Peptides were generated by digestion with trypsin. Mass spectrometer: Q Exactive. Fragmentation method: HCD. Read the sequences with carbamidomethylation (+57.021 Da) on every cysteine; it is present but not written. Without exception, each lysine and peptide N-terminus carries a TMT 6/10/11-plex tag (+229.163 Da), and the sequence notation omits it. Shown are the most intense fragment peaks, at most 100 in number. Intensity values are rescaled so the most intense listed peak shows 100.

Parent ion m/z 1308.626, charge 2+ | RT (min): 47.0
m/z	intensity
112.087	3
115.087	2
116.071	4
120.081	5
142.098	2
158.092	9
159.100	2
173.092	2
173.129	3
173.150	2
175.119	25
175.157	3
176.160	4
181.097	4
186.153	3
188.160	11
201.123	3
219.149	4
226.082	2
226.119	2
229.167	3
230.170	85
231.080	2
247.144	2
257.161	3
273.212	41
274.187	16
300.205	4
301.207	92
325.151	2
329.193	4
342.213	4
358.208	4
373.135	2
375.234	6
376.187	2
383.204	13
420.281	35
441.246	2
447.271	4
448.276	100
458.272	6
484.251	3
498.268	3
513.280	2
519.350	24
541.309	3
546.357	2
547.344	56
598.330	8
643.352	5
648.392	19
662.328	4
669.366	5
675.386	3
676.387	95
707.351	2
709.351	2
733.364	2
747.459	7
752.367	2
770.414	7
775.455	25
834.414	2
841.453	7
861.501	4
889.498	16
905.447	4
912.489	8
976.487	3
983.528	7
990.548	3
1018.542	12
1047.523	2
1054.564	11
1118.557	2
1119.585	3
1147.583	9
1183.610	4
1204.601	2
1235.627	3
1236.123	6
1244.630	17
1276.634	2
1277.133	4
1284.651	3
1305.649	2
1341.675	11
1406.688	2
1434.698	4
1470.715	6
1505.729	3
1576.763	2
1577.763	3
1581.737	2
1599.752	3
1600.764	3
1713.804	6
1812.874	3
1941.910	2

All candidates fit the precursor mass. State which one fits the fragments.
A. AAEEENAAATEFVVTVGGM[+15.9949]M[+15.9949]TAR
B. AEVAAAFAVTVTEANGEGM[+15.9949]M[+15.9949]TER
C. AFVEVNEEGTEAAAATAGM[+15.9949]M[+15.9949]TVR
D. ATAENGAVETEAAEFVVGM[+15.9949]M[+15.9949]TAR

C: AFVEVNEEGTEAAAATAGM[+15.9949]M[+15.9949]TVR.

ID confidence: firm, 99%
Marked peaks: {"175.119": "y1", "274.187": "y2", "375.234": "y3", "301.207": "b1", "448.276": "b2", "547.344": "b3", "676.387": "b4", "775.455": "b5", "889.498": "b6", "1018.542": "b7", "1147.583": "b8", "1204.601": "b9", "1305.649": "b10", "1434.698": "b11", "1505.729": "b12", "1576.763": "b13", "158.092": "y1-NH3", "257.161": "y2-NH3", "358.208": "y3-NH3", "458.272": "y4-CH4SO", "662.328": "y6-CH4SO", "733.364": "y7-CH4SO", "834.414": "y8-CH4SO", "905.447": "y9-CH4SO", "976.487": "y10-CH4SO", "1047.523": "y11-CH4SO", "1118.557": "y12-CH4SO", "273.212": "a1", "420.281": "a2", "519.350": "a3", "648.392": "a4", "747.459": "a5", "861.501": "a6", "990.548": "a7", "1119.585": "a8", "1276.634": "parent-CH4SO 2+", "173.092": "internal-AT", "173.129": "internal-TV-CO", "201.123": "internal-TV", "219.149": "internal-FV-CO", "247.144": "internal-FV", "373.135": "internal-NEE", "376.187": "internal-FVE", "112.087": "Imm-R-NH3", "120.081": "Imm-F", "230.170": "intact tag", "1277.133": "parent-CH4SO 2+ isotope", "1577.763": "b13 isotope"}